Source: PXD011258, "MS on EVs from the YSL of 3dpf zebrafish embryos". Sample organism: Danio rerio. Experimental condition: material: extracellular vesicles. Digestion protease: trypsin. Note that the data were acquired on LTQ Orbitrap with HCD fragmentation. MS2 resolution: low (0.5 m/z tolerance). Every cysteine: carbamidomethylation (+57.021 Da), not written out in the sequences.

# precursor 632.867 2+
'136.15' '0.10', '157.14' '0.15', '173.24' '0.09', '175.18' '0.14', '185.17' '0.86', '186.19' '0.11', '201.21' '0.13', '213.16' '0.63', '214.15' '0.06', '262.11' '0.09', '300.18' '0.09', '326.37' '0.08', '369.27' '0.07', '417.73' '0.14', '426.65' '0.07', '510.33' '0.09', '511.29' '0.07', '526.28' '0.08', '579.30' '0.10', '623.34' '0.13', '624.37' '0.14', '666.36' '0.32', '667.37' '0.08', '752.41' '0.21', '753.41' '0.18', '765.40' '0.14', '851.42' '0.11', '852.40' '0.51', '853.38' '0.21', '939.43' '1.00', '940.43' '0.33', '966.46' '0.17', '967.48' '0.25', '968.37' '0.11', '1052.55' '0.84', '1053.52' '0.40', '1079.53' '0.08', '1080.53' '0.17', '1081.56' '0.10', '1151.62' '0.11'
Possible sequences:
1. LVISSVSQYLR 99%
Elemental formula: C57H97N15O17
Monoisotopic mass: 1263.7187 Da
Bonds covered: 8 of 10
From protein: Kelch-like protein 31 (klhl43, A0AC58I1C1)
Protein's organism: Danio rerio
Annotated peaks:
136.15 imm. Y
157.14 y1-H2O
175.18 y1
185.17 a2
213.16 b2
326.37 b3
417.73 y7-H2O(2+)
426.65 y7(2+)
579.30 y4
666.36 y5
667.37 y5 M+1
765.40 y6
852.40 y7
853.38 y7 M+1
939.43 y8
940.43 y8 M+1
1052.55 y9
1053.52 y9 M+1
1151.62 y10